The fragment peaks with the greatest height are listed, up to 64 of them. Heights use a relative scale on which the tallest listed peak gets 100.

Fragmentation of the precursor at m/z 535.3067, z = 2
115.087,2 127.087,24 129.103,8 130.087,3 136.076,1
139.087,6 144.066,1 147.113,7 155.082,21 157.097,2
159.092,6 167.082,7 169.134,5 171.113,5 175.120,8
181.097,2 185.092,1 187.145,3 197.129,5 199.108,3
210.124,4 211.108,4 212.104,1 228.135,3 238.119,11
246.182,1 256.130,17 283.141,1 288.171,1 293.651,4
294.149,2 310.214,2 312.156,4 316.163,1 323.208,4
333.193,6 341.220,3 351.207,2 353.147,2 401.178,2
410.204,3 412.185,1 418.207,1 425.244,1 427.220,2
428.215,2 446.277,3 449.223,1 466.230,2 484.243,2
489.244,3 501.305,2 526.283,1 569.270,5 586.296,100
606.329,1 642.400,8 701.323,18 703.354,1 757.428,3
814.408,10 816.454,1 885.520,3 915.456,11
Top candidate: [Acetyl]-AAKDPVLWK (prob. 40%)
Ion assignments: 129.103 = y1-H2O, 642.400 = y5, 167.082 = b2-H2O, 147.113 = y1, 159.092 = immonium W, 333.193 = y2, 757.428 = y6, 130.087 = y1-NH3, 410.204 = b4-H2O, 446.277 = y3, 885.520 = y7, 157.097 = a2, 428.215 = b4, 316.163 = y2-NH3, 606.329 = b6-H2O, 185.092 = b2

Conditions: The analysed material came from Bombyx mori. Proteolytic enzyme: trypsin. Mass spectrometer Orbitrap Exploris 480, fragmentation HCD.